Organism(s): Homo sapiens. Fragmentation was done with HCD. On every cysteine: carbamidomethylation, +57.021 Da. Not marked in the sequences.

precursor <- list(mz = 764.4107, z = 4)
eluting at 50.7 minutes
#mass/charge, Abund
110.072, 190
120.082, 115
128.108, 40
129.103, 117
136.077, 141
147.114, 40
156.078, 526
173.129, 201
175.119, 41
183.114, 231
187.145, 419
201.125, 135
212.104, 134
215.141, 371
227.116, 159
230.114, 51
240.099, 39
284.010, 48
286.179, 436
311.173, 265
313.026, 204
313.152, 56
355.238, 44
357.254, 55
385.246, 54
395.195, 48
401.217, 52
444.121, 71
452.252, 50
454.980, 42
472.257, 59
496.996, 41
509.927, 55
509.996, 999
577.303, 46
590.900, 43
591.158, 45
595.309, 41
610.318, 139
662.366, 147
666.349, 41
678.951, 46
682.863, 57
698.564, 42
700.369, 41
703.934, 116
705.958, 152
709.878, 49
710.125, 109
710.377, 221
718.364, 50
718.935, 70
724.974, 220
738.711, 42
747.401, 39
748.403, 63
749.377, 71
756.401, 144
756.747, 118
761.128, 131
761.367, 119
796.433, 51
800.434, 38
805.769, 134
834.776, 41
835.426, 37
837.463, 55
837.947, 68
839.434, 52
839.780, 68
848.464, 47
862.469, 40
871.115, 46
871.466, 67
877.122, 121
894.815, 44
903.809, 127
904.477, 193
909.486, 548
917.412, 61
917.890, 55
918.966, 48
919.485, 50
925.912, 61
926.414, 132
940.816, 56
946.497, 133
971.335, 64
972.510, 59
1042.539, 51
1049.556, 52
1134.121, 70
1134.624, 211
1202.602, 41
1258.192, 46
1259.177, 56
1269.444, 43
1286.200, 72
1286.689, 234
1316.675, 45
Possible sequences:
- VTQPNTFGLFLYKEQGYHRLPPGALAH	90%
Modifications: none; Elemental formula: C143H212N38O37; Calculated monoisotopic mass: 3053.5876 Da; Precursor mass error: +8.5 ppm; Bonds covered: 9 of 26; From protein: Ras and Rab interactor 1 (RIN1, Q13671); Position in protein: 665-691; Observed mass: 3053.614 Da
Fragment matches:
909.486,y24^3
156.078,y1
311.173,b3-H2O
183.114,b2-H2O
173.129,a2
110.072,Imm-H
227.116,y2
662.366,y7
756.401,y20^3
136.077,Imm-Y
201.125,b2
877.122,y23^3
120.082,Imm-F
1134.121,y20^2
313.152,int PNT
837.463,y15^2
1258.192,y22^2
700.369,y13-NH3^2